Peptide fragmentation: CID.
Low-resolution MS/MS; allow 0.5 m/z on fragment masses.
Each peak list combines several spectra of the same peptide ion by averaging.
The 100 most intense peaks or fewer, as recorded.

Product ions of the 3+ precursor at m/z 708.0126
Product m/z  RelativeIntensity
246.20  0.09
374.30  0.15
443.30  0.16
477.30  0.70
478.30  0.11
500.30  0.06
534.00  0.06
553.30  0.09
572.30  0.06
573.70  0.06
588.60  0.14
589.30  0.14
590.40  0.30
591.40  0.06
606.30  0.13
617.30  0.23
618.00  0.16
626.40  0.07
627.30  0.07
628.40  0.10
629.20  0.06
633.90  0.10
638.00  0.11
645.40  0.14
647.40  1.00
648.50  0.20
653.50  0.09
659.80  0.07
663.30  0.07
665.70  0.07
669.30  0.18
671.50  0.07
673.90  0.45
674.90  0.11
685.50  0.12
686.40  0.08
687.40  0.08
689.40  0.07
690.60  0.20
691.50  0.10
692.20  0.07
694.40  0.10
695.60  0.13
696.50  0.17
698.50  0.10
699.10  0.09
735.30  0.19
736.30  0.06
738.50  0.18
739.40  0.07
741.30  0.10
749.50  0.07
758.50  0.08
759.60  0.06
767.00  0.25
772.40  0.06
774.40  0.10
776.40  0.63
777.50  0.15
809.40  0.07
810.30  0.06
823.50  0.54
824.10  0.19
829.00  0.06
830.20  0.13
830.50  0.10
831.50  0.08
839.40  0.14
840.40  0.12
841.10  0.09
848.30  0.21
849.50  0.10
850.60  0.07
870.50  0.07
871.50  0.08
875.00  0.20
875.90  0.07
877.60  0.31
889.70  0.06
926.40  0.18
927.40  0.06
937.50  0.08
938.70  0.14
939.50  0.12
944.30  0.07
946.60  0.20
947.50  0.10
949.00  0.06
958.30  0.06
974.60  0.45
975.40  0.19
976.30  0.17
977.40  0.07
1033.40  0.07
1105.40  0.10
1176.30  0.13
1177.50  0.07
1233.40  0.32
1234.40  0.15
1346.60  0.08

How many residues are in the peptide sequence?
The peptide has 19 residues.

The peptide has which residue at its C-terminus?
Arginine [R].

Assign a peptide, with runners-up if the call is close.
TQNVYELQEAGIEGICQAR - 0.99

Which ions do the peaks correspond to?
y2 = 246.20, y3 = 374.30, b4 = 443.30, y4 = 477.30, y4 isotope = 478.30, b9^2+ = 553.30, y5-H2O = 572.30, y5 = 590.40, y5 isotope = 591.40, b5 = 606.30, b11^2+ = 617.30, y12^2+ = 638.00, y6 = 647.40, y6 isotope = 648.50, b12^2+ = 673.90, y13^2+ = 694.40, b6 = 735.30, b6 isotope = 736.30, b13^2+ = 738.50, b14^2+ = 767.00, y7 = 776.40, y7 isotope = 777.50, b15^2+ = 823.50, b7-H2O = 830.50, b7 = 848.30, y8-H2O = 871.50, b16^2+ = 875.00, y9 = 946.60, y9 isotope = 947.50, b18^2+ = 974.60, b9 = 1105.40, b11 = 1233.40, b11 isotope = 1234.40, b12 = 1346.60

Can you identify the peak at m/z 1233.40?
The annotation at m/z 1233.40 is b11, which stands for the first 11 residues (TQNVYELQEAG), charge 1+.

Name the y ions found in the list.
y2, y3, y4, y5, y6, y7, y9, y12 and y13.

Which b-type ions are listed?
b4, b5, b6, b7, b9, b11, b12, b13, b14, b15, b16 and b18.